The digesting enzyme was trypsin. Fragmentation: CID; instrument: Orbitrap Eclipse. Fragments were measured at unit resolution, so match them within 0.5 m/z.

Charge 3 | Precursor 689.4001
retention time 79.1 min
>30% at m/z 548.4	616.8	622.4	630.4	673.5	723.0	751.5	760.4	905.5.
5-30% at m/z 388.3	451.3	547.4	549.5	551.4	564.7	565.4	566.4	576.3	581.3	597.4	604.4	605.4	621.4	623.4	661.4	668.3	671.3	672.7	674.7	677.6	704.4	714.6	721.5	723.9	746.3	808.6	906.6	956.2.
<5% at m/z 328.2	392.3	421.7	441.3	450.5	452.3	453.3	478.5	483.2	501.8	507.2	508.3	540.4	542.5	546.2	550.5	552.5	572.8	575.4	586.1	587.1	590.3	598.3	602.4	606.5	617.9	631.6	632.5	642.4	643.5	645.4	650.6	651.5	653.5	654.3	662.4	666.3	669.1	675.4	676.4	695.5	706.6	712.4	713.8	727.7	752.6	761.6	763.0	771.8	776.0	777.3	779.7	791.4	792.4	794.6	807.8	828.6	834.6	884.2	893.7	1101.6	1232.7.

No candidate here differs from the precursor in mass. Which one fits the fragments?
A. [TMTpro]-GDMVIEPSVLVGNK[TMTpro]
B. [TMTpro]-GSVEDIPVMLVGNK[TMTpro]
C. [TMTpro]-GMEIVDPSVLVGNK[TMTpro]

(B)

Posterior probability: 99%
Fragment matches: y(1) (451.3); y(1) iso1 (452.3); y(2)-18 (547.4); b(3) (548.4); b(3) iso1 (549.5); b(8)(2+) (551.4); y(2) (565.4); y(2) iso1 (566.4); y(8)(2+) (581.3); y(3)-18 (604.4); y(3)-17 (605.4); y(3)-17 iso1 (606.5); b(9)(2+) (616.8); y(3) (622.4); y(3) iso1 (623.4); b(10)(2+) (673.5); b(4) (677.6); y(10)(2+) (695.5); y(4) (721.5); b(11)(2+) (723.0); b(12)(2+) (751.5); y(11)(2+) (760.4); b(13)(2+) (808.6); y(5) (834.6); b(6) (905.5); b(6) iso1 (906.6); b(8) (1101.6); b(9) (1232.7)